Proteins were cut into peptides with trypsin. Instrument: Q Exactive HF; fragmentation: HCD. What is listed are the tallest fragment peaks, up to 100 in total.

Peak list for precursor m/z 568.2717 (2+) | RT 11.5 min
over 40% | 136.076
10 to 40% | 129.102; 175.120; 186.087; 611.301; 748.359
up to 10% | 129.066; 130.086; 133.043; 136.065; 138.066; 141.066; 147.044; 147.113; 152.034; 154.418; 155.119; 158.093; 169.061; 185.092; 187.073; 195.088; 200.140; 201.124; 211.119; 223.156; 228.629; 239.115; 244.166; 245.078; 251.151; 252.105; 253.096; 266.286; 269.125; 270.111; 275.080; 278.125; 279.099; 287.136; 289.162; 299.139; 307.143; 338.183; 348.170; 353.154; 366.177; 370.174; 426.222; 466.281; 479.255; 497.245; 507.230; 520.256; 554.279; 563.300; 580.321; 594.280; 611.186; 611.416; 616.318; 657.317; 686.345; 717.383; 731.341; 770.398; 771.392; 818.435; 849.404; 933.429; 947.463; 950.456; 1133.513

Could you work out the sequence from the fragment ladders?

Since the precursor at m/z 568.2717 has charge 2+, its neutral mass is 1134.529 Da.

y series, read from the C-terminus, beginning at water plus a proton (19.018):
y1 175.120: +156.102 = R
y2 289.162: +114.042 = N
y3 426.222: +137.060 = H
y4 554.279: +128.057 = Q
y5 611.301: +57.022 = G
y6 748.359: +137.058 = H
y7 849.404: +101.045 = T
y8 950.456: +101.052 = T
What remains between the final y ion and the whole peptide (MH+)? 185.08 = possibly A + N, or G + Q (order not shown)

Beginning at a proton (1.007), read the b ions from the N-terminus:
b2 186.087: +185.080 = possibly A + N, or G + Q (order not shown)
b3 287.136: +101.049 = T

Putting the steps together: [185.080 Da]TTHGQHNR. This is not a full sequence.

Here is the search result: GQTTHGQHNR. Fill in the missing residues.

185.080: GQ, 185.080 by calculation
The peptide's calculated mass is 1134.528 Da.

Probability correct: 0.99
Explained peaks: 175.120 [y1]; 289.162 [y2]; 426.222 [y3]; 554.279 [y4]; 611.301 [y5]; 748.359 [y6]; 849.404 [y7]; 950.456 [y8]; 186.087 [b2]; 287.136 [b3]; 594.280 [y5-17]; 731.341 [y6-17]; 933.429 [y8-17]; 169.061 [b2-17]; 269.125 [b3-18]; 270.111 [b3-17]; 370.174 [b4-18]; 507.230 [b5-18]; 158.093 [a2]